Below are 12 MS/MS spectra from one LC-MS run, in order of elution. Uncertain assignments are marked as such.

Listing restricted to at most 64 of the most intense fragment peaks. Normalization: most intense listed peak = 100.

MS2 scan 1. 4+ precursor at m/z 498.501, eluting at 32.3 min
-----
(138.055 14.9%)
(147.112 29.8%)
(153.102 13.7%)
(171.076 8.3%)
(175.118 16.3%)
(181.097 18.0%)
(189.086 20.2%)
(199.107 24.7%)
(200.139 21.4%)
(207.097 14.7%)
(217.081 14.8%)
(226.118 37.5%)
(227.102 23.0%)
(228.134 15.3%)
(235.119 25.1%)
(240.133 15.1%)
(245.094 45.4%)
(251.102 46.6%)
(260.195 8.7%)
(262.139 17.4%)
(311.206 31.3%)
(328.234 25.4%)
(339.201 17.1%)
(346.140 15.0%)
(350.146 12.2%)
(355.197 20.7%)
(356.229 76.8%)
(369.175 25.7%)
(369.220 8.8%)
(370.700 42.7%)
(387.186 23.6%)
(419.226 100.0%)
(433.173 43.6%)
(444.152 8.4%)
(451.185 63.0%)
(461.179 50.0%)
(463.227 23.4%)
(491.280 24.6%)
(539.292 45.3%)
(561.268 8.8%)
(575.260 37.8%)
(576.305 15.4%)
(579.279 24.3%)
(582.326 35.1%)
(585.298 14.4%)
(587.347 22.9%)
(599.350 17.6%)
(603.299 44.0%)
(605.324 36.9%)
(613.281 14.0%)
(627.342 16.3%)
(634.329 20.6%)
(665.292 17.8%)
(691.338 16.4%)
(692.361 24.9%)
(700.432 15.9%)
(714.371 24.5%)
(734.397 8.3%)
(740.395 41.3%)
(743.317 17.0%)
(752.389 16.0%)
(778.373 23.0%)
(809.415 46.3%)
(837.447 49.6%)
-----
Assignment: KGGLPEKEENSELKPM(+15.99)TS as its M+1 isotope [85%] / none of these [15%]
Peak identities:
y2 207.10
y4 451.19
y5 579.28
y6 692.36
b4 356.23
b6 582.33
b11^2 585.30
y2-H2O 189.09
y4-CH4SO 387.19
y4-H2O 433.17
y5-H2O 561.27
b3-NH3 226.12
b4-NH3 339.20
a4 328.23
internal GGL 228.13
internal PM(+15.99)T 346.14
internal PEK 355.20
internal PEKEE 613.28

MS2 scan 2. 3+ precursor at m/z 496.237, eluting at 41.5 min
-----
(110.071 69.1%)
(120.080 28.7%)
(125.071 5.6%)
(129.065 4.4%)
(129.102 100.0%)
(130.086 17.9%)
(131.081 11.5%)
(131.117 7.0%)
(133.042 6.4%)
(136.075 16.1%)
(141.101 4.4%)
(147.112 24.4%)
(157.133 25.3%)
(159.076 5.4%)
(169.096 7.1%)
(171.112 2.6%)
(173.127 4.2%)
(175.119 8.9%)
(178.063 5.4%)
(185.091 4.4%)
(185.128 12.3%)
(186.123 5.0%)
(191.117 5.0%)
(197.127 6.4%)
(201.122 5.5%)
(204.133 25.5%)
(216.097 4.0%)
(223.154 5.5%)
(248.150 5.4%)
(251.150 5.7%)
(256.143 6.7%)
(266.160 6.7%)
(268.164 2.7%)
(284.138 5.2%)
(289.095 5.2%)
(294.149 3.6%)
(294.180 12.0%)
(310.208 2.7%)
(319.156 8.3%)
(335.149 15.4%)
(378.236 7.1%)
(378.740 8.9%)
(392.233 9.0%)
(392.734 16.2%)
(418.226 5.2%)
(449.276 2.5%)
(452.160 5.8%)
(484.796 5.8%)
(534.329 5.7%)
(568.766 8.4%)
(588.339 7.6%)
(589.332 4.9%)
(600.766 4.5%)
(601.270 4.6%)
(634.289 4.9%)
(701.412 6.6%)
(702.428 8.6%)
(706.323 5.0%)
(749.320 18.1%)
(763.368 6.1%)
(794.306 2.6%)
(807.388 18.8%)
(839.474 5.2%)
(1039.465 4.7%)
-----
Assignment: C(+57.02)QYVTASFSHTGK as its M+1 isotope [45%] / none of these [55%]
Peak identities:
y1 147.11
y2 204.13
y7 763.37
b2 289.10
b3 452.16
y1-H2O 129.10
y1-NH3 130.09
y2-H2O 186.12
a1 133.04
imm H 110.07
imm F 120.08
imm Y 136.08

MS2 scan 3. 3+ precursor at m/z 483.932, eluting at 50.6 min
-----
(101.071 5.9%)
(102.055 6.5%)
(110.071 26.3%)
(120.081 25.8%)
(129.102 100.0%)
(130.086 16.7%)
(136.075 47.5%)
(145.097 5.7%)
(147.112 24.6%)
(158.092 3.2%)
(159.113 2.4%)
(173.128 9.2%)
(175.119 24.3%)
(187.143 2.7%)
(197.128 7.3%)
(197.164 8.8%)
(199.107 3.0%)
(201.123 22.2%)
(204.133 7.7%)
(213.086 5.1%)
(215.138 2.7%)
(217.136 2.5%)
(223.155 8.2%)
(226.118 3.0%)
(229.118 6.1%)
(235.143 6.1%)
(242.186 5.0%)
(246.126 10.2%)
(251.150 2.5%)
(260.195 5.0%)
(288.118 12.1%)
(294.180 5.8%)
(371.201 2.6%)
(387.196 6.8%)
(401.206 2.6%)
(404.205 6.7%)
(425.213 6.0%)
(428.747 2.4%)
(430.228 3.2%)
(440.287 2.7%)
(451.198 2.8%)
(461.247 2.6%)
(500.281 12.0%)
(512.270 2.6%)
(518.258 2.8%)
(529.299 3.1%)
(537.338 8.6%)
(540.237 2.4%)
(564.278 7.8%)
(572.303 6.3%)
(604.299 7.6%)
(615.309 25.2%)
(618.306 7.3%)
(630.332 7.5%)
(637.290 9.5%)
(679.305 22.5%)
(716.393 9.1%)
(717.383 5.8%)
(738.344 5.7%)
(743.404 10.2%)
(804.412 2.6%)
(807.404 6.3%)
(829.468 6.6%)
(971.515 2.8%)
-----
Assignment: KITADLKDIM(+15.99)ER as its M+1 isotope [90%]
Peak identities:
y1 175.12
y3 451.20
y4 564.28
y5 679.31
y6 807.40
y6^2 404.21
y8^2 518.26
y10^2 604.30
b2 242.19
b5 529.30
y1-NH3 158.09
y3-CH4SO 387.20
y4-CH4SO 500.28
y5-CH4SO 615.31
y6-CH4SO 743.40
y8-CH4SO 971.52
y10-CH4SO^2 572.30
b5-NH3 512.27
imm E 102.06

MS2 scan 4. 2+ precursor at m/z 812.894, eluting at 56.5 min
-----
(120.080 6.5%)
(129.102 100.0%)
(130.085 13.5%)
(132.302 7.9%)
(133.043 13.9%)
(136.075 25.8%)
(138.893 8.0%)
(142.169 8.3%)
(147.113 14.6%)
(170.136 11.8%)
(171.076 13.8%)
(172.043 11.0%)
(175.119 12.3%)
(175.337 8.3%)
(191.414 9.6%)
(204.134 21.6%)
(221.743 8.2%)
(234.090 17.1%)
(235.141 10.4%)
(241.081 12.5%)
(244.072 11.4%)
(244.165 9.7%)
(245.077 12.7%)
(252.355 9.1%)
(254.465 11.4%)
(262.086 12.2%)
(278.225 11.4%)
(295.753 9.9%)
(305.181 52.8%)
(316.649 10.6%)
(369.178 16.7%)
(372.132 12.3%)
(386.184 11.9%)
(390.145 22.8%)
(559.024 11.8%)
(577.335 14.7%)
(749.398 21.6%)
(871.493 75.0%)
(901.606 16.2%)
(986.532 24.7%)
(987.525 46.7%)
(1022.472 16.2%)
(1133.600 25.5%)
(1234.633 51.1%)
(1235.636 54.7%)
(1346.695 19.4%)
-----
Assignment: C(+57.02)TQTFDLREPATGK as its M+1 isotope [99%]
Peak identities:
y1 147.11
y2 204.13
y3 305.18
y8 871.49
y9 986.53
y10 1133.60
y11 1234.63
b2 262.09
b3 390.15
b8 1022.47
y1-H2O 129.10
y1-NH3 130.09
b2-H2O 244.07
b3-H2O 372.13
a1 133.04
a2 234.09
imm F 120.08
y11 iso1 1235.64

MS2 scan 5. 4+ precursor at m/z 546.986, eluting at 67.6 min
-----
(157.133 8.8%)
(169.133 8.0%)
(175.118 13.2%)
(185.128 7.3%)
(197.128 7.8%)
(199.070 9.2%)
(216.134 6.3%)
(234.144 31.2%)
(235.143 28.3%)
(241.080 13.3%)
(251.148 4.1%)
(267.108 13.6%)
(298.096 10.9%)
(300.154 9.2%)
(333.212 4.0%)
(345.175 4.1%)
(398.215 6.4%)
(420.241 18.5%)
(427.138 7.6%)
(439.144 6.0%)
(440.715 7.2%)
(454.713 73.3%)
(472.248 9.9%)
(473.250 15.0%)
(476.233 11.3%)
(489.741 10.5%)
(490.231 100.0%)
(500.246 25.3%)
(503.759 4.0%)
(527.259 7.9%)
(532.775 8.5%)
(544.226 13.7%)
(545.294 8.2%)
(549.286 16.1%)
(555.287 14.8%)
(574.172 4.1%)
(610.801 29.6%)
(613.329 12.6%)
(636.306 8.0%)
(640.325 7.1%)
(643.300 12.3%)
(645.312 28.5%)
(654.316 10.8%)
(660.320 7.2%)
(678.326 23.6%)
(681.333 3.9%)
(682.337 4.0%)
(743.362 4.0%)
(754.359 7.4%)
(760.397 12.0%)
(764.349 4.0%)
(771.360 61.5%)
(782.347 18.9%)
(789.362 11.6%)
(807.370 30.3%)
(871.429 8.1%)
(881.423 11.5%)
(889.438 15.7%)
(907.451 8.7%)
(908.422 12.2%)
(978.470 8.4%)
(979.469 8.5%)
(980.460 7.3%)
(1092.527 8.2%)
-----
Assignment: YVC(+57.02)HEM(+15.99)C(+57.02)EGLEFLHESK as its M+1 isotope [90%]
Peak identities:
y2 234.14
y4 500.25
y5 613.33
y6 760.40
y7 889.44
y2-H2O 216.13
y3-H2O 345.18
y7-H2O 871.43
a2 235.14

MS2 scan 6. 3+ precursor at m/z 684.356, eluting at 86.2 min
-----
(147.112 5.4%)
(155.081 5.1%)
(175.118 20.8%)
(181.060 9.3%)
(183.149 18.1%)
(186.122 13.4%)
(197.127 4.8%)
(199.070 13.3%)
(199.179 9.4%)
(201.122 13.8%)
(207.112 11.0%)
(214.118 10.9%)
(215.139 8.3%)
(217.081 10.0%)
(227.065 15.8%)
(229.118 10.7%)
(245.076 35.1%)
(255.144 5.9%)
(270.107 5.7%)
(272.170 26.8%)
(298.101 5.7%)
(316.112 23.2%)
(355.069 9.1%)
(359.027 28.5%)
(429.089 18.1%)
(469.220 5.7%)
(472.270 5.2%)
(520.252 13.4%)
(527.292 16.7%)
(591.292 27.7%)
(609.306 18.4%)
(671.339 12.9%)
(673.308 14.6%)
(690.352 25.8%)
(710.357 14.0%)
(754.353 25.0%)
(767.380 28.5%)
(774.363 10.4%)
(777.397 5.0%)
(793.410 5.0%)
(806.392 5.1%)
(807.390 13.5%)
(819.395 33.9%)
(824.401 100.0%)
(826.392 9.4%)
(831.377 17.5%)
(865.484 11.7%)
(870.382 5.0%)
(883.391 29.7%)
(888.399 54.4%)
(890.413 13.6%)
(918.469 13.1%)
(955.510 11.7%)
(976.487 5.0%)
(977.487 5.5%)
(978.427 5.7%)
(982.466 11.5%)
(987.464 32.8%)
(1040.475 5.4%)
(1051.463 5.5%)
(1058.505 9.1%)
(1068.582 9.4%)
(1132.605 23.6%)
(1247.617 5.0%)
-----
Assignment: IGPITEKDTLVEYAM(+15.99)TPR as its M+1 isotope [90%]
Peak identities:
y1 175.12
y2 272.17
y4 520.25
y5 591.29
y6 754.35
y7 883.39
y8 982.47
b9 955.51
b10 1068.58
y2-NH3 255.14
y5-CH4SO 527.29
y6-CH4SO 690.35
y7-CH4SO 819.40
y8-CH4SO 918.47
y11-CH4SO 1247.62
y14-H2O^2 826.39

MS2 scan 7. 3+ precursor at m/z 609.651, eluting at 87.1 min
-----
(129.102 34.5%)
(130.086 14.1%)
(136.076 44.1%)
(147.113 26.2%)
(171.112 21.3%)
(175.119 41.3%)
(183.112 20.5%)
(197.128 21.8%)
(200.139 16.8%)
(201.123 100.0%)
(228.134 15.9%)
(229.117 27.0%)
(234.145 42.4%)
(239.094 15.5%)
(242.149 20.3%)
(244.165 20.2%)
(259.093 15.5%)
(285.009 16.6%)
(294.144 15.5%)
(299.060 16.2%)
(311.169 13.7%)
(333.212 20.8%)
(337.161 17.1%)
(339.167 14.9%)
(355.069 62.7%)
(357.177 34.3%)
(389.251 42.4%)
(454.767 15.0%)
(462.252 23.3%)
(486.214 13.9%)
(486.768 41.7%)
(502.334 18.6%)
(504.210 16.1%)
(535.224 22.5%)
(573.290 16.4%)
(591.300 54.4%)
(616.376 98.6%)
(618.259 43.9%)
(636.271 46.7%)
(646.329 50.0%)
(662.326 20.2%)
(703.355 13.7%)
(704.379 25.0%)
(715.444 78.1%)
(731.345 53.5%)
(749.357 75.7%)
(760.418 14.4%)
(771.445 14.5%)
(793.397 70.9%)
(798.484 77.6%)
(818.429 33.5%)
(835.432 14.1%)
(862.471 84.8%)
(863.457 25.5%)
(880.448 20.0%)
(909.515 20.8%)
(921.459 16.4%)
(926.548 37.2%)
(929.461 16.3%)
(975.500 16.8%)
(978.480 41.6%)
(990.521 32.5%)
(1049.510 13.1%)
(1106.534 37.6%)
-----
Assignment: EGTAGHTLLQNIEEVSK as its M+1 isotope [99%]
Peak identities:
y1 147.11
y2 234.15
y3 333.21
y4 462.25
y5 591.30
y6 704.38
y7 818.43
b9 880.45
y1-H2O 129.10
y1-NH3 130.09
y5-H2O 573.29
y8-NH3 929.46
b6-H2O 535.22
b7-H2O 636.27
b8-H2O 749.36
internal NIE-H2O 339.17
internal NIE 357.18

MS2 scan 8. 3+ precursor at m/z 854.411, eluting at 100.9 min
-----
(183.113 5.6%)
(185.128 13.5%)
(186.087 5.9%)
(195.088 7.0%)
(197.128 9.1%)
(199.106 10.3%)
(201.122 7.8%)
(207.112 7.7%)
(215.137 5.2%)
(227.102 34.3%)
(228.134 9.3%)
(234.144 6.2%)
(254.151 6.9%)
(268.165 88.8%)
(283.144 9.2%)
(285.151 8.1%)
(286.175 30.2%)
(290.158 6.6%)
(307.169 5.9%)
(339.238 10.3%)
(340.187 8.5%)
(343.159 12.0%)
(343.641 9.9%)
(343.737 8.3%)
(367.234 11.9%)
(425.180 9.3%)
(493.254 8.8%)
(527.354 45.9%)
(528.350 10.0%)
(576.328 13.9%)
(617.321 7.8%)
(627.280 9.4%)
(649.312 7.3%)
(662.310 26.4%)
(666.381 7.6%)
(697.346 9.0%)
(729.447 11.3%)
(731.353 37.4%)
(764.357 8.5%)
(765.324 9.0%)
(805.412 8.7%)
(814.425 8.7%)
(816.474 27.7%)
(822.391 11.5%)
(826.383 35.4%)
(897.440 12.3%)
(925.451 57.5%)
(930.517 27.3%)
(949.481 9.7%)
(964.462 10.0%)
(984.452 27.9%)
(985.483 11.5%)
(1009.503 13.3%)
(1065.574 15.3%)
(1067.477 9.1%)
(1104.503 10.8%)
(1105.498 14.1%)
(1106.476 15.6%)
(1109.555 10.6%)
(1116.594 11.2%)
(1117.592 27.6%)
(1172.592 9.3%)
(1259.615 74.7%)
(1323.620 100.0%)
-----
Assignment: IGHGQFGEVWEGM(+15.99)WNSTTPVAIK as its M+1 isotope [75%] / IGHGQFGEVWEGM(+15.99)WN(+0.98)STTPVAIK [10%]
Deamidation and a 13C precursor both add about 1 Da.
Peak identities, taking the likeliest candidate:
y5 527.35
y7 729.45
y8 816.47
y9 930.52
y10 1116.59
b5 493.25
b7 697.35
b8 826.38
b9 925.45
b12^2 649.31
b3-H2O 290.16
internal PVA 268.17
y10 iso1 1117.59

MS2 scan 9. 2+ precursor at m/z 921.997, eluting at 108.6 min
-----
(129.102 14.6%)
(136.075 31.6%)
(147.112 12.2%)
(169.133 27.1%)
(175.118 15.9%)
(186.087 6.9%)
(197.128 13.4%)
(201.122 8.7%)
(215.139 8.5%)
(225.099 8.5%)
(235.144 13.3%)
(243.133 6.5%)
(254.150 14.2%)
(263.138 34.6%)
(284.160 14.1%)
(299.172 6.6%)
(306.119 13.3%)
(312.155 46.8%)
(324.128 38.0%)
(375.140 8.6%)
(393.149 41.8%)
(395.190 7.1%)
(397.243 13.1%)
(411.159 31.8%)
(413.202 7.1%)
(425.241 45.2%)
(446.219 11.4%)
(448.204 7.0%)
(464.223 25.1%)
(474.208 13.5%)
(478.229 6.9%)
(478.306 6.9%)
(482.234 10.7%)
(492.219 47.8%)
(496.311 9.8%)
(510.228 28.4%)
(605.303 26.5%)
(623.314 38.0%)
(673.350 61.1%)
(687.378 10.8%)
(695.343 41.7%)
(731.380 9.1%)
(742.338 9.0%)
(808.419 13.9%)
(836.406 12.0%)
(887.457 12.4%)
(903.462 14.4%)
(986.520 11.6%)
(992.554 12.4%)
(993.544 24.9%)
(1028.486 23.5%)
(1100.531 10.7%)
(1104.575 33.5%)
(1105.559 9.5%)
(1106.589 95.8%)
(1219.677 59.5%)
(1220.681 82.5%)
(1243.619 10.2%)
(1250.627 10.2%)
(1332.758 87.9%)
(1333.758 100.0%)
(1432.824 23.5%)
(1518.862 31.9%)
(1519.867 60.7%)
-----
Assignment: EGHSVLINALIGTTNFR as its M+1 isotope [99%]
Peak identities:
y1 175.12
y6 695.34
y7 808.42
y9 992.55
y10 1106.59
y11 1219.68
y12 1332.76
y14 1518.86
b3 324.13
b4 411.16
b5 510.23
b6 623.31
b3-H2O 306.12
b4-H2O 393.15
b5-H2O 492.22
b6-H2O 605.30
b9-H2O 903.46
a5 482.23
internal NA 186.09
internal HS 225.10
internal INA 299.17
y11 iso1 1220.68
y12 iso1 1333.76
y14 iso1 1519.87

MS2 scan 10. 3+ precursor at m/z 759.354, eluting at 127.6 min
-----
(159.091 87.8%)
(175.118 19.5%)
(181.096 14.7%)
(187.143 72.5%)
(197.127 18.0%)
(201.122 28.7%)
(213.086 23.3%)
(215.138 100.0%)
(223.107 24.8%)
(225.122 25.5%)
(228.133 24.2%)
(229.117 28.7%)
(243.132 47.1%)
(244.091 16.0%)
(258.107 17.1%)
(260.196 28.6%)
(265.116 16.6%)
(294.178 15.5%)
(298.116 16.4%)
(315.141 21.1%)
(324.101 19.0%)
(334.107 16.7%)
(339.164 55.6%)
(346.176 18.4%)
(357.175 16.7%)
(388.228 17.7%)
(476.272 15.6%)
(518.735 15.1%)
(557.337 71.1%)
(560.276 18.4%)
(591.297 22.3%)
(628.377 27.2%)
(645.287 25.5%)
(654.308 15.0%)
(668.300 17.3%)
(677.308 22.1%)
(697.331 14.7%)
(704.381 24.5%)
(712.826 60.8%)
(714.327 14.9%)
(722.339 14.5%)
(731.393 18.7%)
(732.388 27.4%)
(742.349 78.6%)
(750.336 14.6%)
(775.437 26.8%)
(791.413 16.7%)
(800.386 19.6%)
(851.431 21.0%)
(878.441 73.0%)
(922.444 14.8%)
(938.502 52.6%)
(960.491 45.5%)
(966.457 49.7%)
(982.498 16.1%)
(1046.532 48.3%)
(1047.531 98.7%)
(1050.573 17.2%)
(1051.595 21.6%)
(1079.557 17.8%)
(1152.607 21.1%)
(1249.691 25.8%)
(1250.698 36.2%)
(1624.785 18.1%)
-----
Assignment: GLWQYC(+57.02)ILDSC(+57.02)SSIDTDIK as its M+2 isotope [90%]
Peak identities:
y2 260.20
y4 476.27
y5 591.30
y6 704.38
y7 791.41
y8 878.44
y12^2 677.31
y12-H2O^2 668.30
imm W 159.09

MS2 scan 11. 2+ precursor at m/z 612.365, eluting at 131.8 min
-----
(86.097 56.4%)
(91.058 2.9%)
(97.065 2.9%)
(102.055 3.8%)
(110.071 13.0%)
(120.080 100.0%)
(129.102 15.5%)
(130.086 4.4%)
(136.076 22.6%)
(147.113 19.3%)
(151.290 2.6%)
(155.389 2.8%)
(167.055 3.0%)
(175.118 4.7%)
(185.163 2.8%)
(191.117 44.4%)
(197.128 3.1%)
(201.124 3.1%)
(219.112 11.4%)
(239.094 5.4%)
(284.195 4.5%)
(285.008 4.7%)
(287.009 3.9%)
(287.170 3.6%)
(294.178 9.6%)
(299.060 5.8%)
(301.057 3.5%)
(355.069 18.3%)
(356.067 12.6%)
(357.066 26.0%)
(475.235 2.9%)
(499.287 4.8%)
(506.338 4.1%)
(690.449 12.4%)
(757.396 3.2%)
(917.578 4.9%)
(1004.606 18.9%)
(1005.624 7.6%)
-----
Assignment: AFSGGIIAVLFK as its M+1 isotope [99%]
Peak identities:
y1 147.11
y2 294.18
y4 506.34
y6 690.45
y9 917.58
y10 1004.61
b2 219.11
y1-H2O 129.10
y1-NH3 130.09
a2 191.12
internal GII 284.20
imm L/I 86.10
imm F 120.08

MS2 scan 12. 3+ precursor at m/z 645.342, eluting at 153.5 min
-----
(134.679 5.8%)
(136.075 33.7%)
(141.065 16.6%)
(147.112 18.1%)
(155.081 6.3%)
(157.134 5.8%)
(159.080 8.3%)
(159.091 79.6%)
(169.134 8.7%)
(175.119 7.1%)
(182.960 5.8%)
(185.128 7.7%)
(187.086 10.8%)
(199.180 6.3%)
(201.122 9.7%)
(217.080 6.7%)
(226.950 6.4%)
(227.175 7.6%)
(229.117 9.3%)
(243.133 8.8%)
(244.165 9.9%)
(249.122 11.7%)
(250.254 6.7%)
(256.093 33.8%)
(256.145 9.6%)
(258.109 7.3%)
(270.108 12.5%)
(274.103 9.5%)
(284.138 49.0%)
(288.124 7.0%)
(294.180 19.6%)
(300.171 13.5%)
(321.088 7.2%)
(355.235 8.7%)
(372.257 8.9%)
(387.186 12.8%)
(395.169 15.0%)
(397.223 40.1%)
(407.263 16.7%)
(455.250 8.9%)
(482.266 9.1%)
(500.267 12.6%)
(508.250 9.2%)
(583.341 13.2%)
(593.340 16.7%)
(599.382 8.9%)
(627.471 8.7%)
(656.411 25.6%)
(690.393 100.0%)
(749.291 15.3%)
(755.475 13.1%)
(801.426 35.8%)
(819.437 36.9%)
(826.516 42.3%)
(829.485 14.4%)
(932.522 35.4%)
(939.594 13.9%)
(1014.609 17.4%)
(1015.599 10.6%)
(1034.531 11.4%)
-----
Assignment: GSELLLDSWLEPWLFK as its M+1 isotope [99%]
Peak identities:
y1 147.11
y2 294.18
y3 407.26
y4 593.34
y5 690.39
y6 819.44
y7 932.52
b3 274.10
b4 387.19
b5 500.27
y6-H2O 801.43
b3-H2O 256.09
internal LL-CO 199.18
internal LD-CO 201.12
internal SE 217.08
internal LL 227.18
internal LD 229.12
internal EL 243.13
internal PW-CO 256.15
internal PW 284.14
internal WL 300.17
internal PWL 397.22
imm W 159.09

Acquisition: Sample species: Mytilus edulis. Recorded for this sample: material: digestive gland mitochondria; extract: phosphoprotein enrichment; treatment: normoxic control. The digesting enzyme was trypsin. The data come from Q Exactive.